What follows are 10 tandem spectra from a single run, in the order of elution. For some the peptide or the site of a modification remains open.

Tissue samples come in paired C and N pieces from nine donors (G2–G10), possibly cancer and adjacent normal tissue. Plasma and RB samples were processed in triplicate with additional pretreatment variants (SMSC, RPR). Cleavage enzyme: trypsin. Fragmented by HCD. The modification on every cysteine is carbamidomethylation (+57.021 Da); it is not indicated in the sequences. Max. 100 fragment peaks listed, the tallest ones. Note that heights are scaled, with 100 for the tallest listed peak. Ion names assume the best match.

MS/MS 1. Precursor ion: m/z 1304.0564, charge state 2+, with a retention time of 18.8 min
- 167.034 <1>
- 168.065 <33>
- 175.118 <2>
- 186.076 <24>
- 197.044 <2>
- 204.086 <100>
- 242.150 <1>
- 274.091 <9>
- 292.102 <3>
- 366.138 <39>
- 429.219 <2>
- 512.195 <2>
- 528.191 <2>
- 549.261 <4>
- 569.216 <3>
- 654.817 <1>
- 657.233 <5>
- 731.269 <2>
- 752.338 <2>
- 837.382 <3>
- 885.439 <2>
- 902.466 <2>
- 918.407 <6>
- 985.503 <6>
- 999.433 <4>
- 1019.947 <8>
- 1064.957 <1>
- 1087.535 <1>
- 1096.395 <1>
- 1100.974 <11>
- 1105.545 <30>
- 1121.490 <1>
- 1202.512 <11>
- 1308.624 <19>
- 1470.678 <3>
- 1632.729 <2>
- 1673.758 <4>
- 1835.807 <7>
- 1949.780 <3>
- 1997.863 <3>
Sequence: not identified

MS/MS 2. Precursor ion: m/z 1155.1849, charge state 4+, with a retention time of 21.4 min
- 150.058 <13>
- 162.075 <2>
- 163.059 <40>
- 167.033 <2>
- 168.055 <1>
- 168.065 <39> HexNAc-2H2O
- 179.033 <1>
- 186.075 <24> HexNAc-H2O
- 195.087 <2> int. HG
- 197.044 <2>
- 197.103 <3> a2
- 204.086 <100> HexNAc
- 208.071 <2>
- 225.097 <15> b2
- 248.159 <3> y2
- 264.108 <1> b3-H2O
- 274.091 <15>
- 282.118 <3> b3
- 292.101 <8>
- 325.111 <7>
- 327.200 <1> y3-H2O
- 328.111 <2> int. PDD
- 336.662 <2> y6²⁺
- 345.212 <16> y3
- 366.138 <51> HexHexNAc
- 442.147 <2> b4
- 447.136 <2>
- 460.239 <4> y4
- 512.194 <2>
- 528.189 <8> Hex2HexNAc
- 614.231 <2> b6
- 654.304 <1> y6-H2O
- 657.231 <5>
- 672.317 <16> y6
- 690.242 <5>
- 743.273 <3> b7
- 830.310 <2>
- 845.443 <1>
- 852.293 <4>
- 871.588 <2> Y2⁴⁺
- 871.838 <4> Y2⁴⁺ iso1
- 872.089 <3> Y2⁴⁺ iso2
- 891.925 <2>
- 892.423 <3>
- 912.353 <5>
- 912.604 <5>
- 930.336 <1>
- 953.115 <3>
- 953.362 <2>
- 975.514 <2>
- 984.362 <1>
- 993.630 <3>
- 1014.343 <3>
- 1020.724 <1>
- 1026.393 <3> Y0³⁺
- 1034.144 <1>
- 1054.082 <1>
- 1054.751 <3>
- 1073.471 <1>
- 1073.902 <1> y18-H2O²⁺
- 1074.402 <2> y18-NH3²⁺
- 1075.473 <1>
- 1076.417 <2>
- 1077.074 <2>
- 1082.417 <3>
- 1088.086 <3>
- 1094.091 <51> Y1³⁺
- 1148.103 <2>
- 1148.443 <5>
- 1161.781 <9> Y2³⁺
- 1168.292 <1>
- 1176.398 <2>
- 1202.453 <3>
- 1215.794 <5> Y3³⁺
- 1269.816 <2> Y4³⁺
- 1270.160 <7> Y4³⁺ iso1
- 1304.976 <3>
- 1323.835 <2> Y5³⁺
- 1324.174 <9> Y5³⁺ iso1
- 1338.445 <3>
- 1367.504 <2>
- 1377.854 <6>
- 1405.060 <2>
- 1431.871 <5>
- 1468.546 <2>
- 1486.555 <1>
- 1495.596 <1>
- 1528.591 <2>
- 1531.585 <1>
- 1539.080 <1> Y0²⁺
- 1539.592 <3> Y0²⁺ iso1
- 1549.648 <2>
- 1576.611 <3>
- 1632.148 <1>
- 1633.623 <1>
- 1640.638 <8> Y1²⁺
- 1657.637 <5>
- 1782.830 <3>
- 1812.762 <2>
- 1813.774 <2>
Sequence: SHGCTAEGLCCHSECLGNCSQPDDPTK, glycosylated (about 1541 Da of glycan, composition uncertain) [90%]

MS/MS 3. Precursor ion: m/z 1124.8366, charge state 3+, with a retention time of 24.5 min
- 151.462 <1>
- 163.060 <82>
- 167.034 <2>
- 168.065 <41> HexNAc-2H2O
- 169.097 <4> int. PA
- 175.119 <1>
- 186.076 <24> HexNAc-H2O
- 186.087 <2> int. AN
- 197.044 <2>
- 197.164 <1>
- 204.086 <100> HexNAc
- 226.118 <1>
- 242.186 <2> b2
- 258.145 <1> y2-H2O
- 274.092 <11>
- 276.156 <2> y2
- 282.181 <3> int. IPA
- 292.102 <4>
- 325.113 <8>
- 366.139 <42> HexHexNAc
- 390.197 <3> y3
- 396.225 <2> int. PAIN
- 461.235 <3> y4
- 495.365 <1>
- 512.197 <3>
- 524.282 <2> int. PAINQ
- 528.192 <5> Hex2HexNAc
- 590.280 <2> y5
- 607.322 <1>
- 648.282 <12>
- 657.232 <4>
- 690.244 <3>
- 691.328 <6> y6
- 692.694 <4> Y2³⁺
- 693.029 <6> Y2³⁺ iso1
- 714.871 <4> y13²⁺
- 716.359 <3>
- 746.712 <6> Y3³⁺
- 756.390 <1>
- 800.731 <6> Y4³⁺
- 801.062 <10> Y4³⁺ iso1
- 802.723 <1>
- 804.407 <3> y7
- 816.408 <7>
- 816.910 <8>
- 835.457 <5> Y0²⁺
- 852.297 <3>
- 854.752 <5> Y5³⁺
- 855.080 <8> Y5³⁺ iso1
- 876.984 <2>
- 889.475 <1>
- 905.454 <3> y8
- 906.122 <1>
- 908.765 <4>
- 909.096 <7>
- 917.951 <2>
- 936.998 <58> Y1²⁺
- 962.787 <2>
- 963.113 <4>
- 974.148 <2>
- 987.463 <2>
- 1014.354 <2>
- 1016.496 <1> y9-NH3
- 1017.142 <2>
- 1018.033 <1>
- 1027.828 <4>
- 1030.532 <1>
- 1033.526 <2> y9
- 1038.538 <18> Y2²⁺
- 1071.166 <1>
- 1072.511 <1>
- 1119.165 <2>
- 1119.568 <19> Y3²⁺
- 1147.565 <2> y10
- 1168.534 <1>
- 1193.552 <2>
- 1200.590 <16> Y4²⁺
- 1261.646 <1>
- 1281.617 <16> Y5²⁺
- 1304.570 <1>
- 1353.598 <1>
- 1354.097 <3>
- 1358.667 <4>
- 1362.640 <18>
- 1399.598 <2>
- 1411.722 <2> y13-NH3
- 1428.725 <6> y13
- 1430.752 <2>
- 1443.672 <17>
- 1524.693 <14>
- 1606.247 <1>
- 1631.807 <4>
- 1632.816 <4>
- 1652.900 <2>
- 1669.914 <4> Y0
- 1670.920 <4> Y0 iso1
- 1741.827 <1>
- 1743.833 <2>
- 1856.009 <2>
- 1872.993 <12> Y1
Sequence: KIPAINQTITEANEK carrying about 1703 Da of N-glycan of unsettled composition [90%]

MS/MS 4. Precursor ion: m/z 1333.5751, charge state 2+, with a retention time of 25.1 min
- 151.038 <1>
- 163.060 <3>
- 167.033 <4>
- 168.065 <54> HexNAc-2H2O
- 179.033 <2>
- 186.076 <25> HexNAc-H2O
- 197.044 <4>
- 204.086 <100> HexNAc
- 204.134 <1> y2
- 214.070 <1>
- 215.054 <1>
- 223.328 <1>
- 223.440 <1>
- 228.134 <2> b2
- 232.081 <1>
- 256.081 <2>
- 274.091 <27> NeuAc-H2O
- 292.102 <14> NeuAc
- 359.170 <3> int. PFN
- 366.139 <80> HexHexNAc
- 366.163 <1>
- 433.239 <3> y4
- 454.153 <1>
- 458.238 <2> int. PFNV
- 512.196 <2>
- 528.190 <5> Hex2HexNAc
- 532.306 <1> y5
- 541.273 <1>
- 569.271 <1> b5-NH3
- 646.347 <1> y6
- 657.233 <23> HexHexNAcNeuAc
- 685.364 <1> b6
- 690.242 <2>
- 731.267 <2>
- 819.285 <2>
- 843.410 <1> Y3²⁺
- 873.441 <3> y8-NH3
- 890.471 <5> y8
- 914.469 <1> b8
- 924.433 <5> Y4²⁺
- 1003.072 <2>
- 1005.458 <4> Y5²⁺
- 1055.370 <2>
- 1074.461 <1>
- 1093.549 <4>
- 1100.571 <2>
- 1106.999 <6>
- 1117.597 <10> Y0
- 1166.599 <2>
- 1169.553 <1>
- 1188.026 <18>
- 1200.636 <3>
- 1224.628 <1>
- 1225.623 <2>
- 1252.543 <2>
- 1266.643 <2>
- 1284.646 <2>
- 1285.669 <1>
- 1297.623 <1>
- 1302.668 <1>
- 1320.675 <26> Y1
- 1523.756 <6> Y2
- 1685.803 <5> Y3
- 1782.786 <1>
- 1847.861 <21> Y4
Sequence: VQPFNVTQGK carrying about 1549 Da of N-glycan of unsettled composition [90%]

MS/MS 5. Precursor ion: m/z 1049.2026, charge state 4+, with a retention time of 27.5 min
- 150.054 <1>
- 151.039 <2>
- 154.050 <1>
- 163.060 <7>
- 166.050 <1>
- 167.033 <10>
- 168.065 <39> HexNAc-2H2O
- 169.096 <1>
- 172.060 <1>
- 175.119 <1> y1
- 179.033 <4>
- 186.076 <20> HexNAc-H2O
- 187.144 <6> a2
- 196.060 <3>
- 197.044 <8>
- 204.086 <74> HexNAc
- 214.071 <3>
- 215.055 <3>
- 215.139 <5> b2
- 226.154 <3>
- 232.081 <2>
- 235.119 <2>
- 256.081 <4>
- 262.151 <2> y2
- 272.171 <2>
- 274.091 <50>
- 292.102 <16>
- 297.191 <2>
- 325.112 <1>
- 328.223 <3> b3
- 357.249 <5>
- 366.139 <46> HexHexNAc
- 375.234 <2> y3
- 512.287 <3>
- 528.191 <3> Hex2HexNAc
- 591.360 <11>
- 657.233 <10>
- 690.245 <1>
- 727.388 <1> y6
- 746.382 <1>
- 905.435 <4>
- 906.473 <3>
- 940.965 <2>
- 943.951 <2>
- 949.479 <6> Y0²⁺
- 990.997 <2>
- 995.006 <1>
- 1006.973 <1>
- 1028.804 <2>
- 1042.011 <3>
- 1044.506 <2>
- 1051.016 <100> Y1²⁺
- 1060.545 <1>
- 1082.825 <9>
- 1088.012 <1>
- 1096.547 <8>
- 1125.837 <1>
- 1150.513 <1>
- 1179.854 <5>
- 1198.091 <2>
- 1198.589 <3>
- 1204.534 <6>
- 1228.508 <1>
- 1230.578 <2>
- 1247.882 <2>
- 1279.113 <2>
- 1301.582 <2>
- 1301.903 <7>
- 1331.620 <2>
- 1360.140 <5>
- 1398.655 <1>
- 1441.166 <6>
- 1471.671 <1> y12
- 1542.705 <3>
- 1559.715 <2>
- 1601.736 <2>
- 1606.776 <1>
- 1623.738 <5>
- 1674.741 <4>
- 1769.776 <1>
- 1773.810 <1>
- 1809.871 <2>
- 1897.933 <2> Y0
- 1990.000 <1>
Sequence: TILVDNNTWNNTHISR with an N-glycan of about 2296 Da, composition not settled [90%]

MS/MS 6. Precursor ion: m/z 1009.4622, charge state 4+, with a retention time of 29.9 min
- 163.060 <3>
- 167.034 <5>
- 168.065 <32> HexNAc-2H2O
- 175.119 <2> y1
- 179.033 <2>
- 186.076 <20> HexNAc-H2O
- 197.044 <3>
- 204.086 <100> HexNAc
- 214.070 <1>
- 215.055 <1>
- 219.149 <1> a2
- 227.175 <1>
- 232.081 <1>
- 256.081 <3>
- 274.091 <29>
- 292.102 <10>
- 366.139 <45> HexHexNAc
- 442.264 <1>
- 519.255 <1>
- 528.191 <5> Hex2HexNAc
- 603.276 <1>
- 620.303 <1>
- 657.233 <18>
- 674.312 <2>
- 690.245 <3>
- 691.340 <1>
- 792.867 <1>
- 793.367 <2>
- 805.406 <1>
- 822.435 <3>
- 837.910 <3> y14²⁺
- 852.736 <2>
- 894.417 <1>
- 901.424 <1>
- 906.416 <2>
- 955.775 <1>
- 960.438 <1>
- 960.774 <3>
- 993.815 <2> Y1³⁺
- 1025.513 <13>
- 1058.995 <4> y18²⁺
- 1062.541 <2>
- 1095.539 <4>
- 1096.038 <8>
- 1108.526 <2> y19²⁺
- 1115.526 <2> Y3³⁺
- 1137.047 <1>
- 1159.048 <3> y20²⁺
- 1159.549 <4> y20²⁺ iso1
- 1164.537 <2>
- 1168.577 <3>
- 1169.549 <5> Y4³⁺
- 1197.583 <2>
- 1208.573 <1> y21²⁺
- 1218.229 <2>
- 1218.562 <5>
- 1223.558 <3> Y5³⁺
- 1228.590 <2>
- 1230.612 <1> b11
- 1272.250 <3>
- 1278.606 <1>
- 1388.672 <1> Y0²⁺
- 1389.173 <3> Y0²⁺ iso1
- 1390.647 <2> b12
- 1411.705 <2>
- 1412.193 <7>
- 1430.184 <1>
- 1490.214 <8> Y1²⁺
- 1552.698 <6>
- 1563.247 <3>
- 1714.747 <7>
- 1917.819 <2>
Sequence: FVNVTVTPEDQCRPNNVCTGVLTR carrying about 1257 Da of N-glycan of unsettled composition, taking the precursor as the M+1 isotope peak [90%]

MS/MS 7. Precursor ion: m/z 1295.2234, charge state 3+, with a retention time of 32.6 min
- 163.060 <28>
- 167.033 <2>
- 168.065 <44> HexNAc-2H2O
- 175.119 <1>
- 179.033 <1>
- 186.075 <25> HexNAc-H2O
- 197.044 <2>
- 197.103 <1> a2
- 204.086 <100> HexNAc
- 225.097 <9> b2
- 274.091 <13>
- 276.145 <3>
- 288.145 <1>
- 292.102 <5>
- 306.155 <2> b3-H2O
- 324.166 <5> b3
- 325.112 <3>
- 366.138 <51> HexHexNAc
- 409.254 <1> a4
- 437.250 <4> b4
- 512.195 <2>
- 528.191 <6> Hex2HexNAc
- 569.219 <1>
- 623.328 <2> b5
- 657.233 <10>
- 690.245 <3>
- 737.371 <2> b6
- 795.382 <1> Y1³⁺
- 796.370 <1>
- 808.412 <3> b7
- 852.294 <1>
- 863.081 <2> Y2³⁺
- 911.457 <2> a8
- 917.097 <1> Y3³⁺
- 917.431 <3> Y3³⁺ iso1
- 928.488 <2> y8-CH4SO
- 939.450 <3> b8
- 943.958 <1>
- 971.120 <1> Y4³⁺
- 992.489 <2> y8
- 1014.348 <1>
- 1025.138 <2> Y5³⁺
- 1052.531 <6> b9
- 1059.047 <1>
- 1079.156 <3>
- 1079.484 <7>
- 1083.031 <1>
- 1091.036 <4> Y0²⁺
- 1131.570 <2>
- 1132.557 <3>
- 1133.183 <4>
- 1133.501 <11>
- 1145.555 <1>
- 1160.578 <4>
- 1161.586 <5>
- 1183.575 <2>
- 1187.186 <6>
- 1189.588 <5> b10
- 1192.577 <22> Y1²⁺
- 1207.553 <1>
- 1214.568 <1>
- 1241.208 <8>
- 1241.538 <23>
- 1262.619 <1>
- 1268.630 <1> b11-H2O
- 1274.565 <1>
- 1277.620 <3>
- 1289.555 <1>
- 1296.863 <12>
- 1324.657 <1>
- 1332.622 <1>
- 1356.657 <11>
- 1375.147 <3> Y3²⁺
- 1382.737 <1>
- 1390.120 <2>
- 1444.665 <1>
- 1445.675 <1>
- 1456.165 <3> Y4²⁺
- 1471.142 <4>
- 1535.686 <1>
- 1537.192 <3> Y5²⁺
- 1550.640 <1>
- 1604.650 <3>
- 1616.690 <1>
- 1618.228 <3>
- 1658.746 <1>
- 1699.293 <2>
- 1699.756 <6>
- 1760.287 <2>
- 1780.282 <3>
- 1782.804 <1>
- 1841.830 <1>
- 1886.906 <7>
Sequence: HSVLWNAMIHPLCNM(+15.99)TLK, glycosylated (about 1703 Da of glycan, composition uncertain) [90%]

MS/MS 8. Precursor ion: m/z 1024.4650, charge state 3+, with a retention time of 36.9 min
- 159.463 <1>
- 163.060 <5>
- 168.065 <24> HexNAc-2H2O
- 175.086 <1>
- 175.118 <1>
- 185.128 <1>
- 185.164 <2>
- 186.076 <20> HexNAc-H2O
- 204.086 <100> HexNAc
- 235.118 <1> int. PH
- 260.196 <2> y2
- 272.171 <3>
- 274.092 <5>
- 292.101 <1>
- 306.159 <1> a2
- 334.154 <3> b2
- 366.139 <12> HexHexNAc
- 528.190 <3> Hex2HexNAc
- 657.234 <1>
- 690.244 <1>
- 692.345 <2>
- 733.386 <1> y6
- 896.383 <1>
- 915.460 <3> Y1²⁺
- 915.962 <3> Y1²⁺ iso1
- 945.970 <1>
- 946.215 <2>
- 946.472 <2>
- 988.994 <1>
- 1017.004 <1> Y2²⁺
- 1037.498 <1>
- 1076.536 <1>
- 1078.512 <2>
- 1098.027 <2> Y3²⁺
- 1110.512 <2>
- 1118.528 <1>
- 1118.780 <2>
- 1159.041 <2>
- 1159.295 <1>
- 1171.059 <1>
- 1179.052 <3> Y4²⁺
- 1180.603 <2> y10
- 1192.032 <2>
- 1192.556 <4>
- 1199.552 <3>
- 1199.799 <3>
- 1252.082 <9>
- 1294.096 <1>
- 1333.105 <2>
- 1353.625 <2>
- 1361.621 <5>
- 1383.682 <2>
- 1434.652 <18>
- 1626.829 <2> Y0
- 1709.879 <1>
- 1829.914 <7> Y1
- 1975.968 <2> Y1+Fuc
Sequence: FWLPHNVTWADLK, glycosylated (about 1445 Da of glycan, composition uncertain) [90%]

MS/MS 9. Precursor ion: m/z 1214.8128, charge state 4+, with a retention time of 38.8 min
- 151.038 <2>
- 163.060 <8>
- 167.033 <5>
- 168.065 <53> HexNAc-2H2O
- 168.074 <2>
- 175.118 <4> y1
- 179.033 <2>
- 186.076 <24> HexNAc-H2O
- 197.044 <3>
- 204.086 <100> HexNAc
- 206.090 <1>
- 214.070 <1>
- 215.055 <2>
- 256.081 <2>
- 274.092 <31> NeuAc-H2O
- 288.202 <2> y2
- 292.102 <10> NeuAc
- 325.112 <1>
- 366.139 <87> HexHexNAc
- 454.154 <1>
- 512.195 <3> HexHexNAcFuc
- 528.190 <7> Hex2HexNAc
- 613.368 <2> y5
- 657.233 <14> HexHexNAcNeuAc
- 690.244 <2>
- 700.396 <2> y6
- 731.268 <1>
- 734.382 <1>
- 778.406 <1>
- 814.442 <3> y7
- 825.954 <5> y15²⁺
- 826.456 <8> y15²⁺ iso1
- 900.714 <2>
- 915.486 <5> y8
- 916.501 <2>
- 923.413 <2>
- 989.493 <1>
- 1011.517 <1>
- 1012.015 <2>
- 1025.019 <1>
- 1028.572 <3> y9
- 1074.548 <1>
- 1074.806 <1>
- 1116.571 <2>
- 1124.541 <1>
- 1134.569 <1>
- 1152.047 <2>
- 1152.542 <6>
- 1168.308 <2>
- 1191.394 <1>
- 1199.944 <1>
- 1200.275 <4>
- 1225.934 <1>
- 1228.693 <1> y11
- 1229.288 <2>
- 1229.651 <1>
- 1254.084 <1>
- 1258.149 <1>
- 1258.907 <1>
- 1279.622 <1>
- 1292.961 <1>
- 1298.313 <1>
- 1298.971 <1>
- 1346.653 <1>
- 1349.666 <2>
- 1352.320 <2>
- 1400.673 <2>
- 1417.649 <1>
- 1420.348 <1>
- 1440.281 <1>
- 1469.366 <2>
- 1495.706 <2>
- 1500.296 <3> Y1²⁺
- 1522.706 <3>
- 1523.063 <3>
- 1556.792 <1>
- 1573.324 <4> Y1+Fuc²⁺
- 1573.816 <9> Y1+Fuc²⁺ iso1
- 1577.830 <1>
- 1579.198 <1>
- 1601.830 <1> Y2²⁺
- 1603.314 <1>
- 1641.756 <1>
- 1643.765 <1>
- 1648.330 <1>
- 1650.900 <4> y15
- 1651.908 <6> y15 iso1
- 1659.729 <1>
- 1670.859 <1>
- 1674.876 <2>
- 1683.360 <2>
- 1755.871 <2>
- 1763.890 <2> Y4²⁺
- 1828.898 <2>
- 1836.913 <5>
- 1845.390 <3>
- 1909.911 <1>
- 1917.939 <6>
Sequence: RSN(+2059.73)YTPITNVPPEVTVLTNSPVELR [90%]
Mods: an N-glycan of composition HexNAc4Hex5Fuc1NeuAc1 on N3; Elemental formula: C202H331N39O97; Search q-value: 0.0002; Order not shown by the fragments: R1-V10, P11-V14, T15-V16, P21-E23

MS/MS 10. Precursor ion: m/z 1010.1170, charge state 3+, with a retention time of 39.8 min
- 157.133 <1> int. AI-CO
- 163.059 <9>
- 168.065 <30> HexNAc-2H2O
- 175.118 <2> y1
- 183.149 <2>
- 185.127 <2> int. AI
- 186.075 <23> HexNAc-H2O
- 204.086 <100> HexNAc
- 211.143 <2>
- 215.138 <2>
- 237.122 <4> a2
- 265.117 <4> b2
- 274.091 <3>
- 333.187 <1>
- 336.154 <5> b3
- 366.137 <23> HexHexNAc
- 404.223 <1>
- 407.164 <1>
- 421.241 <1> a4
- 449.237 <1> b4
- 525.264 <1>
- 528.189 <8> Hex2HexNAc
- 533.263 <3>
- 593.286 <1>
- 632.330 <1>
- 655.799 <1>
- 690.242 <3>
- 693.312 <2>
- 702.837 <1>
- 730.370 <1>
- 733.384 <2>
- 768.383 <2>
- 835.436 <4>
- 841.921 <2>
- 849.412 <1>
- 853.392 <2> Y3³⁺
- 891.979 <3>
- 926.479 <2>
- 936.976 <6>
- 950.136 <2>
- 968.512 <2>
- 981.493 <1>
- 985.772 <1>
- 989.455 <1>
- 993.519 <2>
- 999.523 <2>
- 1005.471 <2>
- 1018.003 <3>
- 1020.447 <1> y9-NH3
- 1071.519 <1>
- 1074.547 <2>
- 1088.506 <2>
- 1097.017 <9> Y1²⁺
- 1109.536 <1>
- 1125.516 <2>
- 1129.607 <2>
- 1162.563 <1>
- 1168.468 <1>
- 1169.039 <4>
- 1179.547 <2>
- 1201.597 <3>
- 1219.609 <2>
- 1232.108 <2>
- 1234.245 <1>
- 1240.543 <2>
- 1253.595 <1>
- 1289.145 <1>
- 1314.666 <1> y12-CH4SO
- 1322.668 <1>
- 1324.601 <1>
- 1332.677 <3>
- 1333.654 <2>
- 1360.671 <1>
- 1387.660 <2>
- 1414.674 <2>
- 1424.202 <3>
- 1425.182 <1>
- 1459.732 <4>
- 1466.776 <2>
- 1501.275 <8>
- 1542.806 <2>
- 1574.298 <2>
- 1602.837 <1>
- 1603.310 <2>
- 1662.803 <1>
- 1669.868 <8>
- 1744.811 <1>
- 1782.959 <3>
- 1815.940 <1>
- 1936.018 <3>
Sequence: TYAIYDLLDTAM(+15.99)IN(+1038.38)NSR [90%]
Mods: oxidation on M12 and an N-glycan of composition HexNAc2Hex3Fuc1 on N14; Elemental formula: C126H202N24O59S; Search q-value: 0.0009; Order not shown by the fragments: T1-Y2, Y5-S16